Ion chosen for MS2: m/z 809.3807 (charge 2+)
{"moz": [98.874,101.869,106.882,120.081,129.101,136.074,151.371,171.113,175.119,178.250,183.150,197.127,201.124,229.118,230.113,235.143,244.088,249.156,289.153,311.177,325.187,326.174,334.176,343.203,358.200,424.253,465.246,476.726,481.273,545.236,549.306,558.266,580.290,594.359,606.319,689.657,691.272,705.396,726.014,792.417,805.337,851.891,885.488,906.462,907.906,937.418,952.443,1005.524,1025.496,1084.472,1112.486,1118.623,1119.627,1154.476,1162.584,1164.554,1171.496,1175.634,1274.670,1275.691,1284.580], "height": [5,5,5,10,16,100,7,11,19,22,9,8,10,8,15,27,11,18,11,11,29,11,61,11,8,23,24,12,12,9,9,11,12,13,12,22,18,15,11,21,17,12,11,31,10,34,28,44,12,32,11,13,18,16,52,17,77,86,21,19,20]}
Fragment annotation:
- y4, 465.246
- y9, 1084.472
- y10 +S, 1171.496
- y11 +L, 1284.580
- b2 +IG, 171.113
- b3 +Y, 334.176
- y1-H2O, 129.101
- y7-NH3, 805.337
- y10-NH3, 1154.476
- immonium F, 120.081
- immonium Y, 136.074
Top hit: IGYLSFDQNDGNFK - fairly confident, 90%
Molecular formula: C73H104N18O24
Share of listed intensity explained: 31%
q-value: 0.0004
Observed mass: 1616.747 Da
Order not shown by the fragments: I1-G2, F6-D10, G11-K14
Probably mixed in: GALTVGIVNSVGSSISR/2 at m/z 808.95, with y1 175.119, y6 606.319, y8 792.417, y9 906.462, y11 1118.623, y12 1175.634

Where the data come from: Sample details: organism: Saccharomyces cerevisiae. Cleaved with trypsin. Fragmentation type: HCD.